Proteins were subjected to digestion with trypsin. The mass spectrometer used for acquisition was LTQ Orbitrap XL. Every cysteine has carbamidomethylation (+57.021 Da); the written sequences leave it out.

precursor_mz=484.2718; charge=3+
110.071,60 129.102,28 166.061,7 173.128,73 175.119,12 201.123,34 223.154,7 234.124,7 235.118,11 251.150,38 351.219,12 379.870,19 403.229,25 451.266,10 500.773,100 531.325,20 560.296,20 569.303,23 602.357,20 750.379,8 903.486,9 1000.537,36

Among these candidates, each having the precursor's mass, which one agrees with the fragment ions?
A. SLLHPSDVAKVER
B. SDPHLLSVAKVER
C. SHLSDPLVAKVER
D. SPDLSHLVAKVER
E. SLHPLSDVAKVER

Option A: SLLHPSDVAKVER.

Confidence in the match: confident, 99%
Identified fragments: [(500.773, "y9++"), (173.128, "a2"), (110.071, "imm. H"), (251.150, "internal LH"), (1000.537, "y9"), (201.123, "b2"), (403.229, "y3"), (569.303, "y10++"), (602.357, "y5"), (560.296, "y10-H2O++"), (531.325, "y4"), (379.870, "y10+++"), (175.119, "y1"), (351.219, "y6++"), (235.118, "internal HP"), (451.266, "b4"), (903.486, "y8"), (750.379, "b7"), (223.154, "internal LH-CO")]